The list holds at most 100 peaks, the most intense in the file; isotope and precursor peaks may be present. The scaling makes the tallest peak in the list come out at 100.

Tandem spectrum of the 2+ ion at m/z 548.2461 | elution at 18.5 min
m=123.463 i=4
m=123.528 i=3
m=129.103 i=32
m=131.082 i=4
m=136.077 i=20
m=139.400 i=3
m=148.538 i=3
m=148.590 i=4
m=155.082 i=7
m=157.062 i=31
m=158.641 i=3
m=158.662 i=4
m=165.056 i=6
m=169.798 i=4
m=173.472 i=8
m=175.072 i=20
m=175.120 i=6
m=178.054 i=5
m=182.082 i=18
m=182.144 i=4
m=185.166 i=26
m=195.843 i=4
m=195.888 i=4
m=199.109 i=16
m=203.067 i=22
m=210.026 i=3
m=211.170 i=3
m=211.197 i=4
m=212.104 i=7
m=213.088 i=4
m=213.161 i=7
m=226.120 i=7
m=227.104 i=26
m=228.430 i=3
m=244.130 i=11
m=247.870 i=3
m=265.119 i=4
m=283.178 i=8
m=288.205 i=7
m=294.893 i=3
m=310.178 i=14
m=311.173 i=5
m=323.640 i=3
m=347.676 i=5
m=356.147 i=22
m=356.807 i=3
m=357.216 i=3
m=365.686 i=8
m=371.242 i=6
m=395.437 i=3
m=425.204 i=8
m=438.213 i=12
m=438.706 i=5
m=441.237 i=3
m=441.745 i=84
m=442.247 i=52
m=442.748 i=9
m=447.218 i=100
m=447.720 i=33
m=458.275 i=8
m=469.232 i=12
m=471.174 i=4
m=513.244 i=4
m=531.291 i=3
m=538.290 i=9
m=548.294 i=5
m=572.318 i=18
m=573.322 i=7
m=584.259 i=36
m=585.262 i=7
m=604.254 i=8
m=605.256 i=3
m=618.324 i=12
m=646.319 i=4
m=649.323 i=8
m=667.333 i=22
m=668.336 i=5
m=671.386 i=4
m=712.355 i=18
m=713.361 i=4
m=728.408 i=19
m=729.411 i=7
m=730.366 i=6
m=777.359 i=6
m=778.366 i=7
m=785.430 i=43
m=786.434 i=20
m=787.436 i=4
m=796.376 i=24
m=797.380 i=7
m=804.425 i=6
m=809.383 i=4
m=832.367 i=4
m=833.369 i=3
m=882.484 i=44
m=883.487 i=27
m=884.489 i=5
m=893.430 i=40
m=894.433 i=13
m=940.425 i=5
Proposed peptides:
1. SDPEELDKY	99%
PTMs: none; Elemental formula: C47H70N10O20; Explained intensity: 40%; Bond coverage: 7 of 8; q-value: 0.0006; Protein: 5-methyltetrahydrofolate:corrinoid/iron-sulfur protein co-methyltransferase (acsE, Q1PYX7); Species: Kuenenia stuttgartiensis; Precursor neutral mass: 1094.478 Da; Order taken from the database: S1-D2
Identified fragments: 182.082 = y1, 310.178 = y2, 425.204 = y3, 538.290 = y4, 667.333 = y5, 796.376 = y6, 893.430 = y7, 447.218 = y7^2, 203.067 = b2, 649.323 = y5-18, 778.366 = y6-18, 438.213 = y7-18^2, 438.706 = y7-17^2, 175.072 = a2, 356.147 = internal PEE, 357.216 = internal LDK, 469.232 = internal PEEL, 471.174 = internal DPEE, 584.259 = internal PEELD, 712.355 = internal PEELDK, 136.077 = immonium Y, 447.720 = y7^2 iso1, 585.262 = internal PEELD iso1, 668.336 = y5 iso1, 713.361 = internal PEELDK iso1, 797.380 = y6 iso1, 894.433 = y7 iso1

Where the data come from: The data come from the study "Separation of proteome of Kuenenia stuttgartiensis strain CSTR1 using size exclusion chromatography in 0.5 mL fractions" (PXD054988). The sample is from Candidatus Kuenenia stuttgartensis. Sample details: run type: fraction series; strain: CSTR1; material: cell extract; extract: size exclusion fraction F17 (0.5 mL); fraction: F17. Protease for the digest: trypsin. Acquisition details: instrument Orbitrap Fusion, fragmentation HCD.